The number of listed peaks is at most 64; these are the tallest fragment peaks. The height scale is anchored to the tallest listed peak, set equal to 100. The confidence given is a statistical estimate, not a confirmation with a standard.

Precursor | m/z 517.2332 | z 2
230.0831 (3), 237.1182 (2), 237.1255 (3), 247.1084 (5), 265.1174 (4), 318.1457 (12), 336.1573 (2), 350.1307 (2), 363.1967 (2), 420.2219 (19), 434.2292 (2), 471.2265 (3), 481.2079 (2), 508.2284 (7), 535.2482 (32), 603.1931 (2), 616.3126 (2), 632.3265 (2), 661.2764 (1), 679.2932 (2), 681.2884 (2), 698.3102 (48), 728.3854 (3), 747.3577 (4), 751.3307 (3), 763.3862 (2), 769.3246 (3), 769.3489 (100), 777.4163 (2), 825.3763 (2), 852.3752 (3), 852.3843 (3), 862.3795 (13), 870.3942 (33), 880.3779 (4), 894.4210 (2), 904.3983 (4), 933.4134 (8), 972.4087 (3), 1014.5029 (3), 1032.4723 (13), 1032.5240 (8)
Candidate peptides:
  YTAYDGSTR (99%)
Precursor error: +0.6 ppm
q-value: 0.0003
Precursor neutral mass: 1032.452 Da
Residues whose order the peaks leave open: S7-R9
Fragment assignments: 237.1255 is a2, 247.1084 is b2-18, 265.1174 is b2, 318.1457 is b3-18, 336.1573 is b3, 363.1967 is y3, 420.2219 is y4, 481.2079 is b4-18, 508.2284 is parent-18(2+), 535.2482 is y5, 681.2884 is y6-17, 698.3102 is y6, 751.3307 is y7-18, 769.3489 is y7, 852.3843 is y8-18, 870.3942 is y8

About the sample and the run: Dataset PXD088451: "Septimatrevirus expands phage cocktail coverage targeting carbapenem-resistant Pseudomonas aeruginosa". The protease used was trypsin. The mass spectrometer used for acquisition was timsTOF HT.